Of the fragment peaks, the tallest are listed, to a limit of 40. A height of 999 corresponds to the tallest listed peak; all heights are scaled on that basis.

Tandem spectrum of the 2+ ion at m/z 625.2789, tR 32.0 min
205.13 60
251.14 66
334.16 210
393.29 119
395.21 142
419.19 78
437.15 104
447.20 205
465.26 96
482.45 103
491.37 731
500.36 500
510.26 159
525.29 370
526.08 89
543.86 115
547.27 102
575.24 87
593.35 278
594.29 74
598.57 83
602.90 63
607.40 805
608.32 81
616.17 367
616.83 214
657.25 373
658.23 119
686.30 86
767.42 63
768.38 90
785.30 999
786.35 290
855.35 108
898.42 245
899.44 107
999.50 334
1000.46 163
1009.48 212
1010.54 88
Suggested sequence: YSTIQM[Oxidation]DGYR
Confidence: 0.99
Other candidates: none close
Calculated mass: 1248.5445 Da; Precursor mass error: -1.0 ppm; Intensity explained: 72%; Cleavages seen: 7 of 9; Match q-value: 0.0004; Protein: Cold shock-like protein CspD (cspD, P0A970); Location: 31-40; Organism: Escherichia coli; Observed mass: 1248.543 Da; Order not shown by the fragments: G8-R10
Ion assignments: y3 (395.21); y4 (510.26); y5 (657.25); y6 (785.30); y6^2 (393.29); y7 (898.42); y8 (999.50); y8^2 (500.36); y9^2 (543.86); b2 (251.14); b4 (465.26); b5 (593.35); b7 (855.35); y6-H2O (767.42); y6-NH3 (768.38); y8-H2O^2 (491.37); b3-H2O (334.16); b4-H2O (447.20); b5-H2O (575.24); a4 (437.15); p-H2O^2 (616.17); b5+i (594.29); y5+i (658.23); y6+i (786.35); y7+i (899.44); y8+i (1000.46)

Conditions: Taxon: Escherichia coli. The study asks how formylation or acetylation of initiator methionines affects their oxidation and their enzymatic reduction by methionine sulfoxide reductases. These two runs appear to be in vitro assays of a formylated MobB N-terminal substrate reduced by MsrA or by MsrB. The sample: method: C18 nanoLC, Orbitrap Fusion Lumos, positive mode, DDA CID. The proteins underwent trypsin digestion. Acquired with CID fragmentation. The fragment scans are low resolution (about ±0.5 m/z).